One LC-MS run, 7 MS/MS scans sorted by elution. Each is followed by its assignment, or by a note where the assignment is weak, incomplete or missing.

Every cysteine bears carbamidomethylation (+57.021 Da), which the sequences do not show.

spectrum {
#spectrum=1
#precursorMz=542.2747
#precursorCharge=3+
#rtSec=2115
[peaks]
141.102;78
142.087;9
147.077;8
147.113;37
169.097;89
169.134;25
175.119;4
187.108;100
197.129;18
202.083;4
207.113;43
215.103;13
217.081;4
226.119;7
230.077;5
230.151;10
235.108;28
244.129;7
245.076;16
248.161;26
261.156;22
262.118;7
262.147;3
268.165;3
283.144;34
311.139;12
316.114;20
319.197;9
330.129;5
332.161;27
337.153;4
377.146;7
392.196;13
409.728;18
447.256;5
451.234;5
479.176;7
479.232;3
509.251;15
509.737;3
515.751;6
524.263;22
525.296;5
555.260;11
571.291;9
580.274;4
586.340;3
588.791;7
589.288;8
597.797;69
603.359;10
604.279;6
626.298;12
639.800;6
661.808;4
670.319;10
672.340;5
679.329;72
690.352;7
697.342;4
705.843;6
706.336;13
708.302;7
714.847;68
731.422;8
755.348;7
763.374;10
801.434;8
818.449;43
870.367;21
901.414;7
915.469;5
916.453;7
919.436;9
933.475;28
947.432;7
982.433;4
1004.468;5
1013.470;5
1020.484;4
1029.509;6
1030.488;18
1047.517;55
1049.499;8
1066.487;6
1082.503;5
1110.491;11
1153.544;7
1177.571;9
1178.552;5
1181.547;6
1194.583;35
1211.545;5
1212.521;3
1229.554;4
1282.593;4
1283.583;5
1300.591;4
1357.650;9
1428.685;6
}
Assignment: VPAYFNDSQRQATK 99%
PTMs: none; Bonds covered: 13 of 13
Ion assignments:
* 141.102 = int. PA-CO
* 147.113 = y1
* 169.097 = int. PA
* 169.134 = a2
* 197.129 = b2
* 202.083 = int. ND-CO
* 207.113 = int. AY-CO
* 230.077 = int. ND
* 230.151 = y2-H2O
* 235.108 = int. AY
* 248.161 = y2
* 262.118 = int. FN
* 268.165 = b3
* 283.144 = int. YF-CO
* 311.139 = int. YF
* 319.197 = y3
* 332.161 = int. PAY
* 377.146 = int. FND
* 409.728 = y7^2
* 447.256 = y4
* 479.232 = int. PAYF
* 509.251 = y13^3
* 515.751 = y9-NH3^2
* 524.263 = y9^2
* 588.791 = y10-H2O^2
* 589.288 = y10-NH3^2
* 597.797 = y10^2
* 603.359 = y5
* 670.319 = y11-H2O^2
* 679.329 = y11^2
* 705.843 = y12-H2O^2
* 706.336 = y12-NH3^2
* 708.302 = int. PAYFND
* 714.847 = y12^2
* 731.422 = y6
* 763.374 = y13^2
* 818.449 = y7
* 915.469 = y8-H2O
* 916.453 = y8-NH3
* 933.475 = y8
* 1029.509 = y9-H2O
* 1030.488 = y9-NH3
* 1047.517 = y9
* 1177.571 = y10-NH3
* 1178.552 = b10
* 1194.583 = y10
* 1357.650 = y11
* 1428.685 = y12

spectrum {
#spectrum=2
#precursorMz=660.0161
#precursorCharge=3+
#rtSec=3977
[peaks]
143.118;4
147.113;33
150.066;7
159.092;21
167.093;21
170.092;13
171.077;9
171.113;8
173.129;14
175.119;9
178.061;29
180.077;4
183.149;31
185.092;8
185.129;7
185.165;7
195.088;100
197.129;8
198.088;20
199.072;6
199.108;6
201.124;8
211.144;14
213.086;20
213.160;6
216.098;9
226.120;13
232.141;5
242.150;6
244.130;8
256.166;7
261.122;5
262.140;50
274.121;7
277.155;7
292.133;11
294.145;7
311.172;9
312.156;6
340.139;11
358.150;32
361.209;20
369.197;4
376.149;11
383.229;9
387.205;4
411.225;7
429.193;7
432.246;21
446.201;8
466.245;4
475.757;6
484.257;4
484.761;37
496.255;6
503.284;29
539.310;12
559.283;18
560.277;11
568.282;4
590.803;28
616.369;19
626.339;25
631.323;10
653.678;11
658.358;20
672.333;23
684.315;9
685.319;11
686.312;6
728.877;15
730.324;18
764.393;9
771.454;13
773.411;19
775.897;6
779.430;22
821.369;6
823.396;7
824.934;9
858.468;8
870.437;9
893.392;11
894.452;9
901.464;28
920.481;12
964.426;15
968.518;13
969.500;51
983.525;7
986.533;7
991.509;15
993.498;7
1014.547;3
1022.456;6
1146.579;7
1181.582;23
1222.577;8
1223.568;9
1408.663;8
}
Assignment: QSIVLRSSDPDYLAAVDK via the M+1 peak 99%
PTMs: none; Bonds covered: 11 of 17; Protein: Beta-galactosidase (GLB1, A0A3Q2ID54)
Ion assignments:
* 147.113 = y1
* 198.088 = b2-H2O
* 199.072 = b2-NH3
* 216.098 = b2
* 242.150 = int. AAV
* 244.130 = y2-H2O
* 256.166 = int. LAA
* 262.140 = y2
* 311.172 = b3-H2O
* 312.156 = b3-NH3
* 361.209 = y3
* 376.149 = int. PDY
* 411.225 = b4-NH3
* 432.246 = y4
* 446.201 = int. RSSD
* 484.761 = b9-H2O^2
* 496.255 = y9^2
* 503.284 = y5
* 590.803 = b11-H2O^2
* 616.369 = y6
* 653.678 = parent-H2O^3
* 672.333 = b12-H2O^2
* 728.877 = b13-H2O^2
* 764.393 = b14-H2O^2
* 779.430 = y7
* 824.934 = y15^2
* 894.452 = y8
* 968.518 = b9-H2O
* 969.500 = b9-NH3
* 986.533 = b9
* 991.509 = y9
* 1181.582 = b11-NH3

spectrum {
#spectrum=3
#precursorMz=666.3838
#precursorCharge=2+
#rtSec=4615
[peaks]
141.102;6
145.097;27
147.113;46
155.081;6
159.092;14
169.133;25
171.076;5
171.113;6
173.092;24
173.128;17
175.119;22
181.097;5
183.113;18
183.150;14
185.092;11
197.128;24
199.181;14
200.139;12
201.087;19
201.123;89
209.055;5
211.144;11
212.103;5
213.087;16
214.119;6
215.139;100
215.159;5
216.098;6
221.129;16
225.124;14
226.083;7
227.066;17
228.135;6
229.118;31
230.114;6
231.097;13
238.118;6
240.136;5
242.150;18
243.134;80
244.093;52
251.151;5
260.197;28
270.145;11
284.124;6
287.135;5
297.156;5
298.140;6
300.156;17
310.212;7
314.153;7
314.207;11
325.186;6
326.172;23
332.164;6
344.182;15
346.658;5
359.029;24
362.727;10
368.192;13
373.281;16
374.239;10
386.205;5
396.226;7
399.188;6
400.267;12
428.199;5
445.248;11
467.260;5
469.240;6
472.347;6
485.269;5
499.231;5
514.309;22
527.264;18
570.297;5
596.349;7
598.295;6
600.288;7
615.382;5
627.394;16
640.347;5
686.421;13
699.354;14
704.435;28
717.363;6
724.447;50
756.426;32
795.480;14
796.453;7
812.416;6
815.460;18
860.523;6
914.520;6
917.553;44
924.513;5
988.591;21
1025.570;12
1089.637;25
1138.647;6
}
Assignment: LETAGGVMTVLIK 50%; IETAGGVMTVLIK 50%
I/L variants: identical fragment masses.
Ion assignments (best match):
* 147.113 = y1
* 212.103 = int. TAG-H2O
* 214.119 = int. GGV
* 215.139 = a2
* 225.124 = b2-H2O
* 230.114 = int. TAG
* 243.134 = b2
* 260.197 = y2
* 287.135 = int. TAGG
* 314.153 = int. VMT-H2O
* 314.207 = int. TVL
* 326.172 = b3-H2O
* 332.164 = int. VMT
* 344.182 = b3
* 373.281 = y3
* 445.248 = int. MTVL
* 472.347 = y4
* 686.421 = y6-H2O
* 704.435 = y6
* 860.523 = y8
* 917.553 = y9
* 988.591 = y10
* 1089.637 = y11

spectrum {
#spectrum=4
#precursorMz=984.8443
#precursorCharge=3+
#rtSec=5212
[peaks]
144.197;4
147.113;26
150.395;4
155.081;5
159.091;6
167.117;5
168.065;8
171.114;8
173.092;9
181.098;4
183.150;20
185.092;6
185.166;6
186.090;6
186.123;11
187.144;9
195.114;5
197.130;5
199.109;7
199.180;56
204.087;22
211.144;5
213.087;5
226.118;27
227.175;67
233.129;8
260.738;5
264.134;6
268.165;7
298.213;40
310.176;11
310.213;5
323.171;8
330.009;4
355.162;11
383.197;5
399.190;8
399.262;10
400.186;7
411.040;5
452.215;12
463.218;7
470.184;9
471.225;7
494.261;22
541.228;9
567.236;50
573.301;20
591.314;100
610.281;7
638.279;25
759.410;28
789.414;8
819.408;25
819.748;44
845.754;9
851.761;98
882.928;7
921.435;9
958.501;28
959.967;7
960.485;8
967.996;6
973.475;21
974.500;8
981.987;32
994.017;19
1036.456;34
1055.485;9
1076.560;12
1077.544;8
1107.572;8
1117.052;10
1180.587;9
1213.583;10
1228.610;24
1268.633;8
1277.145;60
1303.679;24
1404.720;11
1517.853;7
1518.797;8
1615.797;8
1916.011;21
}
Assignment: ILATPPQEDAPSVN(+0.98)ITNIRMPTPPSYK via the M+1 peak 90%
PTMs: deamidation on N14; Bonds covered: 16 of 26; Protein: Transketolase (TKT, A0A9L0SW60)
Ion assignments:
* 147.113 = y1
* 155.081 = int. AT-H2O
* 167.117 = int. PP-CO
* 173.092 = int. AT
* 185.092 = int. PS
* 195.114 = int. PP
* 199.109 = y3^2
* 199.180 = a2
* 226.118 = int. PQ
* 227.175 = b2
* 298.213 = b3
* 310.176 = y2
* 323.171 = int. PPQ
* 355.162 = int. PQE
* 399.190 = int. PSVN(+0.98)
* 399.262 = b4
* 452.215 = y8-NH3^2
* 494.261 = y4
* 541.228 = int. PQEDA
* 573.301 = y5-H2O
* 591.314 = y5
* 638.279 = int. PPQEDA
* 759.410 = y13^2
* 789.414 = y7
* 958.501 = y17^2
* 994.017 = y18^2
* 1076.560 = y9
* 1228.610 = y22^2
* 1268.633 = y23-NH3^2
* 1277.145 = y23^2
* 1303.679 = y11
* 1404.720 = y12
* 1615.797 = y14-NH3
* 1916.011 = y17

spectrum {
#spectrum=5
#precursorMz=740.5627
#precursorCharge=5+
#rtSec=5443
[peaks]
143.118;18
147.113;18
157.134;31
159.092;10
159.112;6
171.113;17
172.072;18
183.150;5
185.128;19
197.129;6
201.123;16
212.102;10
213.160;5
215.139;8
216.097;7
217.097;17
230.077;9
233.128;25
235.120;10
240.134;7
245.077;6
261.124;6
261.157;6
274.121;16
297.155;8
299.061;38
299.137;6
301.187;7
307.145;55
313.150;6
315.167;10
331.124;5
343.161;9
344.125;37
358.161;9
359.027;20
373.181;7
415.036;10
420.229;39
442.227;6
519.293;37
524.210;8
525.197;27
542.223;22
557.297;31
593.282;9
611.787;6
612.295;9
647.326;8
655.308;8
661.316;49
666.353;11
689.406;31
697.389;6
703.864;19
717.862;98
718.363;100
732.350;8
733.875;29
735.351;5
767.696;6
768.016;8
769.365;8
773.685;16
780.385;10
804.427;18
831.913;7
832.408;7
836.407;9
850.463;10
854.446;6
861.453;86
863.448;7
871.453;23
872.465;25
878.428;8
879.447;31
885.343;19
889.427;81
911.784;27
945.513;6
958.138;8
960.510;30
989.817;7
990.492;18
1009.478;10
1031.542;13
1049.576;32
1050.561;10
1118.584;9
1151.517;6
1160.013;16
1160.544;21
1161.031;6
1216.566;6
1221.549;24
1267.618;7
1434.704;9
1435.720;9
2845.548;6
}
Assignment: ALEKDPDCRHVIPMDPNTNDLFSAVGDGIVLCK via the M+2 peak 99%
PTMs: only the fixed ones; Bonds covered: 21 of 32
Ion assignments:
* 143.118 = int. AV-CO
* 147.113 = y1
* 157.134 = a2
* 171.113 = int. AV
* 185.128 = b2
* 212.102 = int. PN
* 213.160 = int. VI
* 216.097 = int. NT
* 230.077 = int. ND
* 261.157 = int. LF
* 274.121 = int. LC
* 307.145 = y2
* 313.150 = int. PNT
* 315.167 = int. SAVG
* 331.124 = int. TND
* 343.161 = int. NDL
* 344.125 = int. PMD
* 420.229 = y3
* 519.293 = y4
* 542.223 = int. PNTND
* 557.297 = b5
* 593.282 = b15^3
* 611.787 = b10^2
* 655.308 = int. PNTNDL
* 661.316 = b11^2
* 689.406 = y6
* 717.862 = b12^2
* 718.363 = b12^2 M+1
* 735.351 = b19^3
* 769.365 = b7
* 773.685 = b20^3
* 804.427 = y7
* 831.913 = b14^2
* 832.408 = b14^2 M+1
* 861.453 = y8
* 889.427 = b15^2
* 960.510 = y9
* 1009.478 = y19-NH3^2
* 1031.542 = y10
* 1118.584 = y11
* 1151.517 = b20-NH3^2
* 1160.013 = b20^2
* 1216.566 = b21^2
* 1434.704 = b12

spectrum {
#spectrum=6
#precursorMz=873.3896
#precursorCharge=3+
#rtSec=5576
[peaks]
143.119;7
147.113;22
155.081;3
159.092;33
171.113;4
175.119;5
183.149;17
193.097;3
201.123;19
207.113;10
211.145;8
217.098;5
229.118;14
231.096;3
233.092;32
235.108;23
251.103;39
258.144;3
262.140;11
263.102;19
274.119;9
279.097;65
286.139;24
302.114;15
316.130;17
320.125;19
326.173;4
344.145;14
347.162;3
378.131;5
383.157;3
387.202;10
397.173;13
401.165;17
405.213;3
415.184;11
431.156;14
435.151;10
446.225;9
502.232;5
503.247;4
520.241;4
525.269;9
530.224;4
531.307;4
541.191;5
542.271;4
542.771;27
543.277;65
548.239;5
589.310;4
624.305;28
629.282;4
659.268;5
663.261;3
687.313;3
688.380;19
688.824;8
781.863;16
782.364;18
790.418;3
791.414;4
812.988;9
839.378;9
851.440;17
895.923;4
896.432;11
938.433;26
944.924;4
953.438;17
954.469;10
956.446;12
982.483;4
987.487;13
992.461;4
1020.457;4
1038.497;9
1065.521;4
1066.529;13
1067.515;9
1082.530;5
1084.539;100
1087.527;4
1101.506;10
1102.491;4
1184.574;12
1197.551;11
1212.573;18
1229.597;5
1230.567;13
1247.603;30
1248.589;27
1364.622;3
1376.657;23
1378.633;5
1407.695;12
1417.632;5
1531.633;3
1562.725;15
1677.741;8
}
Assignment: YDFDGLDLDWEYPGSRGSPPSDK via the M+2 peak 99%
PTMs: none; Bonds covered: 14 of 22
Ion assignments:
* 143.119 = int. GL-CO
* 147.113 = y1
* 155.081 = int. PG
* 159.092 = immonium W
* 171.113 = int. GL
* 201.123 = int. LD-CO
* 229.118 = int. LD
* 235.108 = int. DF-CO
* 251.103 = a2
* 262.140 = y2
* 263.102 = int. DF
* 274.119 = int. DW-CO
* 279.097 = b2
* 286.139 = int. DGL
* 302.114 = int. DW
* 316.130 = int. WE
* 320.125 = int. FDG
* 344.145 = int. DLD
* 378.131 = int. DFD
* 397.173 = int. PPSD
* 401.165 = int. DGLD
* 431.156 = int. DWE
* 435.151 = int. DFDG
* 446.225 = y4
* 525.269 = y5-H2O
* 530.224 = int. DLDW
* 541.191 = b4
* 542.271 = int. PGSRGS
* 542.771 = y11^2
* 543.277 = y5
* 624.305 = y12^2
* 688.824 = y13^2
* 781.863 = y14^2
* 782.364 = y14^2 M+1
* 839.378 = y15^2
* 895.923 = y16^2
* 896.432 = y16^2 M+1
* 944.924 = y17-NH3^2
* 953.438 = y17^2
* 987.487 = y10
* 1038.497 = y19^2
* 1066.529 = y11-H2O
* 1067.515 = y11-NH3
* 1084.539 = y11
* 1229.597 = y12-H2O
* 1230.567 = y12-NH3
* 1247.603 = y12
* 1376.657 = y13
* 1562.725 = y14
* 1677.741 = y15

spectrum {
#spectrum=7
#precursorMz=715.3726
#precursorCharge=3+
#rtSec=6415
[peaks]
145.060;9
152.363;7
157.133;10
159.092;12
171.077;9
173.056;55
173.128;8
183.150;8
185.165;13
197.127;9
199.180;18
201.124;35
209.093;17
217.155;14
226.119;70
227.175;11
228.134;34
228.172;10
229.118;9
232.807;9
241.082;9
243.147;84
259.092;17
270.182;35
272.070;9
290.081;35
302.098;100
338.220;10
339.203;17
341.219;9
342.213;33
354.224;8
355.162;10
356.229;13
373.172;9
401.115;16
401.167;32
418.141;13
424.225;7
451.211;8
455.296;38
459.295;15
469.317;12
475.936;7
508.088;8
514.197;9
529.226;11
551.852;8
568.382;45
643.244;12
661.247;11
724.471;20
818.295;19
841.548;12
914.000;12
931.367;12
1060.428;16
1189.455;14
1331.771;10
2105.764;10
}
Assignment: GDEVQCEIEELGVIINKVV via the M+1 peak 99%
PTMs: only the fixed ones; Bonds covered: 12 of 18; Protein: Fumarylacetoacetate hydrolase domain containing 2A (FAHD2A, A0A9L0TVF2)
Ion assignments:
* 145.060 = a2
* 173.056 = b2
* 173.128 = y3^2
* 217.155 = y2
* 270.182 = int. LGV
* 302.098 = b3
* 341.219 = int. IIN
* 342.213 = int. NKV
* 356.229 = int. INK
* 373.172 = a4
* 401.167 = b4
* 418.141 = int. QCE
* 455.296 = int. INKV
* 459.295 = y4
* 529.226 = b5
* 818.295 = b7
* 841.548 = y8
* 931.367 = b8
* 1060.428 = b9
* 1189.455 = b10

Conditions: The biological material was derived from Equus caballus. Cleaved with trypsin. The method of fragmentation was HCD.